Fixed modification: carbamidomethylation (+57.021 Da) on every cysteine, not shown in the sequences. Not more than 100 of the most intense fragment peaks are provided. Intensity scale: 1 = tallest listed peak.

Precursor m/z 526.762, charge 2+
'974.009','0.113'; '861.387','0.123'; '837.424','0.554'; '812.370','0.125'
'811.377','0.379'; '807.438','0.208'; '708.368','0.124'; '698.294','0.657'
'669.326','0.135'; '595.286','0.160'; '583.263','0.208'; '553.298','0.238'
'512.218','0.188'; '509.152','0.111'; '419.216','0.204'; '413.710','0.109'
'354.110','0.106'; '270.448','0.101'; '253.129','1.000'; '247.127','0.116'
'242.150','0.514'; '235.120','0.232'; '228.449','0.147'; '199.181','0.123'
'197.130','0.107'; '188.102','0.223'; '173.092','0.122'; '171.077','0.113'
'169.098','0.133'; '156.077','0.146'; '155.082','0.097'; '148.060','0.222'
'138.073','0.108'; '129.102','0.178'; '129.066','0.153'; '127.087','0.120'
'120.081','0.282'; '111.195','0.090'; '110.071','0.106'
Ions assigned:
- 156.077: y(1) +H
- 253.129: y(2) +P
- 583.263: y(5) +AMQ
- 698.294: y(6) +D
- 811.377: y(7) +I
- 129.066: b(2) +GA
- 242.150: b(3) +I
- 235.120: y(2)-H2O
- 110.071: imm. H
Interpretation: GAIIDAMQPH (confidence 99%)
Molecular formula: C45H73N13O14S
Theoretical neutral mass: 1051.5121 Da
Matched intensity: 42%
Backbone bonds with an ion: 6 of 9
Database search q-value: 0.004
Stretches of unproven order: G1-A2, A6-Q8

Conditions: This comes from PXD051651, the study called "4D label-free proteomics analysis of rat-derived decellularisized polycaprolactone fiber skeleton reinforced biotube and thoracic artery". Taxonomy: Rattus norvegicus. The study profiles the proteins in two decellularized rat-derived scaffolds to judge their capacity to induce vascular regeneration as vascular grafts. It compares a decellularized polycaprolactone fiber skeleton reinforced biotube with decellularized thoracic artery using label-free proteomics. Sample details: material: decellularized polycaprolactone fiber reinforced biotube. enzyme=trypsin. MS/MS on Orbitrap Fusion, fragmentation by HCD.